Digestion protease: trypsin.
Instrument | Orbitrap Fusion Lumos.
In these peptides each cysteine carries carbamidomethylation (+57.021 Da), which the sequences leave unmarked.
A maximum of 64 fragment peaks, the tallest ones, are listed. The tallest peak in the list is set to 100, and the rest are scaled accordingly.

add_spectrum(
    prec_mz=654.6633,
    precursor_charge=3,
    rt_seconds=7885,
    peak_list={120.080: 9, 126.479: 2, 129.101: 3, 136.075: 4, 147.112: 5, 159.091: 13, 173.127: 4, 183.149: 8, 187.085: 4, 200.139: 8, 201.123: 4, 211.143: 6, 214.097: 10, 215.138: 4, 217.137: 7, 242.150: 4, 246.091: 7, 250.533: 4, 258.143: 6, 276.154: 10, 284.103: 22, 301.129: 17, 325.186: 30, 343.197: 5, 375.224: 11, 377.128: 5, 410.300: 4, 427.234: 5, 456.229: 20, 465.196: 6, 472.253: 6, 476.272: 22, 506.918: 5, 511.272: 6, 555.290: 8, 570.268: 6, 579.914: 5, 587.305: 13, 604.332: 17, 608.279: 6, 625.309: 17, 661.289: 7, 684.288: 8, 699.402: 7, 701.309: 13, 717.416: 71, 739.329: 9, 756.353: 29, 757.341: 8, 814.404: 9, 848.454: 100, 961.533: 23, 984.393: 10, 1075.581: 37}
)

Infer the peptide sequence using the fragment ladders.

The precursor at m/z 654.6633 with charge 3+ has a neutral mass of 1960.968 Da.

y ions: C-terminus first, starting mass water plus a proton (19.018):
y1 147.112: +128.094 = K
y2 276.154: +129.042 = E
y3 375.224: +99.070 = V
y4 476.272: +101.048 = T
y5 604.332: +128.060 = Q
y6 717.416: +113.084 = L/I
y7 848.454: +131.038 = M
y8 961.533: +113.079 = L/I
y9 1075.581: +114.048 = N
Beyond the last y ion, up to the whole peptide (MH+): 886.39 = residues not identified by this step

b series read N-terminus first; origin at a proton (1.007):
b2 301.129: +300.122 = perhaps H + Y, or N + W (order unknown)
b4 511.272: +210.143 = perhaps L/I + P (order unknown)
b5 625.309: +114.037 = N
b6 756.353: +131.044 = M

Joining the ladders at b 756.353 and y 1075.581: 131.05 = M

Reading, N- to C-terminus: [gap 300.122][gap 210.143]NMMNLMLQTVEK (unresolved stretches are given as masses). Read L as L or I.

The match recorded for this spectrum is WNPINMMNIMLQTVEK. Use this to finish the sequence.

300.122: WN, 300.122 by calculation
210.143: PI, 210.137 by calculation
Its calculated mass is 1960.957 Da, and the precursor gives 1960.968.

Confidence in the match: very high, 99%
Fragment ions: 147.112 (y1); 276.154 (y2); 375.224 (y3); 476.272 (y4); 604.332 (y5); 717.416 (y6); 848.454 (y7); 961.533 (y8); 1075.581 (y9); 301.129 (b2); 511.272 (b4); 625.309 (b5); 756.353 (b6); 129.101 (y1-H2O); 258.143 (y2-H2O); 587.305 (y5-NH3); 699.402 (y6-H2O); 284.103 (b2-NH3); 608.279 (b5-NH3); 739.329 (b6-NH3); 984.393 (b8-NH3); 173.127 (internal TV-CO); 183.149 (internal PI-CO); 201.123 (internal TV); 211.143 (internal PI); 242.150 (internal LQ); 246.091 (internal NM); 325.186 (internal NPI); 343.197 (internal LQT); 377.128 (internal NMM); 456.229 (internal PINM); 701.309 (internal PINMMN); 159.091 (immonium W)